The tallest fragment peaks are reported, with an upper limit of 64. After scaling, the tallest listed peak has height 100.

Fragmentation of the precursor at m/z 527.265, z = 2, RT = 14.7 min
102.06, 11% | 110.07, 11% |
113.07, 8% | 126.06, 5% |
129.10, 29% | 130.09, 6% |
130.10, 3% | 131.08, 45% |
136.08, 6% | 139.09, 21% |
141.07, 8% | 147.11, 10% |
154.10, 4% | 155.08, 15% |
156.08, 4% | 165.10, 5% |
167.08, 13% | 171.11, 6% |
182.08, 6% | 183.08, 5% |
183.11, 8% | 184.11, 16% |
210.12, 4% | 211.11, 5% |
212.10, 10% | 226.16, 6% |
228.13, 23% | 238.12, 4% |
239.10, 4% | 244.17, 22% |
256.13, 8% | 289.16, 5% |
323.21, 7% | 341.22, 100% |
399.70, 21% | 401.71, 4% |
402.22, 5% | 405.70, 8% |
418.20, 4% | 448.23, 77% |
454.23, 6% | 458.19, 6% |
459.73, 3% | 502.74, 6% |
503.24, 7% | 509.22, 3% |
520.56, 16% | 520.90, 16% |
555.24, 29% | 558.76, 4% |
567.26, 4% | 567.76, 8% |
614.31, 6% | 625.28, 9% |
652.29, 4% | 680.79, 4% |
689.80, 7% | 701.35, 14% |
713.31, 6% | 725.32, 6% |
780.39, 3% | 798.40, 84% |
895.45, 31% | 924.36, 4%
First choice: [Carbamidomethyl]-TPPSSGEPPK, 0.80
Annotated peaks: 102.06 -> immonium E, 129.10 -> y1-H2O, 130.09 -> y1-NH3, 131.08 -> a1, 147.11 -> y1, 226.16 -> y2-H2O, 228.13 -> a2, 238.12 -> b2-H2O, 244.17 -> y2, 256.13 -> b2, 323.21 -> y3-H2O, 341.22 -> y3, 399.70 -> y8^2, 448.23 -> y9^2, 458.19 -> internal-PSSGE, 555.24 -> internal-PPSSGE, 614.31 -> y6, 701.35 -> y7, 713.31 -> b7, 780.39 -> y8-H2O, 798.40 -> y8, 895.45 -> y9

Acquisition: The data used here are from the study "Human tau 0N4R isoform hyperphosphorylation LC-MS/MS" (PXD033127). Sampled organism(s): Homo sapiens. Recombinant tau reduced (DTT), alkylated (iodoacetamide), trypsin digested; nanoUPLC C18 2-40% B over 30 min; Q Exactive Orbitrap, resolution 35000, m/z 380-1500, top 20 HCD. Conditions of this sample: material: recombinant tau 0N4R protein; genotype: wild type tau; treatment: PKA then SAPK4 phosphorylation. The proteins underwent trypsin digestion. Instrument | Q Exactive.